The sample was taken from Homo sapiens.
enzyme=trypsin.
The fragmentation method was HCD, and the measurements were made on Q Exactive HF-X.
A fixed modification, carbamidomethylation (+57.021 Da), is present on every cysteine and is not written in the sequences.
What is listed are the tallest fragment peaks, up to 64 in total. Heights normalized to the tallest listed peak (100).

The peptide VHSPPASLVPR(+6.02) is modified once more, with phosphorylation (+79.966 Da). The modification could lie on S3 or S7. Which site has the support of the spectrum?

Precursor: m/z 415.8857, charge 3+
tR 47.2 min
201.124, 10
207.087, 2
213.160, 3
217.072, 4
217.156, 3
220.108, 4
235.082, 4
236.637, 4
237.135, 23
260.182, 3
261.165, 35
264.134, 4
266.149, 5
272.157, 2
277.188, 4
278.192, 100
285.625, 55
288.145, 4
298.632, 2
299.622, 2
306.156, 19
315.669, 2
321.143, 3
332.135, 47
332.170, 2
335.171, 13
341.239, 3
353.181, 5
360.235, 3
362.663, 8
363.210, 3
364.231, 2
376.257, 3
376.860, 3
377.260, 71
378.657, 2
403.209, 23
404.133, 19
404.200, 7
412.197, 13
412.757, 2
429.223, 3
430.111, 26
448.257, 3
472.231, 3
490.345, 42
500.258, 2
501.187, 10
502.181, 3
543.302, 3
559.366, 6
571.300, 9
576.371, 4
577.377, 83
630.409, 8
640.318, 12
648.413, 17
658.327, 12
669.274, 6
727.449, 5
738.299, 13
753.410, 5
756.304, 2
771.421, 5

Site: S3. Peptide: VHS(+79.97)PPASLVPR(+6.02). The assignment to S3 agrees with b3 at 404.133, y5 at 577.377 and y6 at 648.413, while the assignment to S7 does not.

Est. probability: 0.99
Ion assignments: 201.124 (internal-SL) | 213.160 (internal-LV) | 237.135 (b2) | 260.182 (y2-H2O) | 261.165 (y2-NH3) | 266.149 (internal-PPA) | 278.192 (y2) | 299.622 (b5(2+)) | 306.156 (b3-H3PO4) | 353.181 (internal-PPAS) | 360.235 (y3-NH3) | 364.231 (y7-H2O(2+)) | 377.260 (y3) | 378.657 (b7(2+)) | 403.209 (b4-H3PO4) | 404.133 (b3) | 412.757 (y8-H2O(2+)) | 490.345 (y4) | 500.258 (b5-H3PO4) | 501.187 (b4) | 559.366 (y5-H2O) | 571.300 (b6-H3PO4) | 577.377 (y5) | 630.409 (y6-H2O) | 648.413 (y6) | 658.327 (b7-H3PO4) | 669.274 (b6) | 727.449 (y7-H2O) | 738.299 (b7-H2O) | 756.304 (b7) | 771.421 (b8-H3PO4)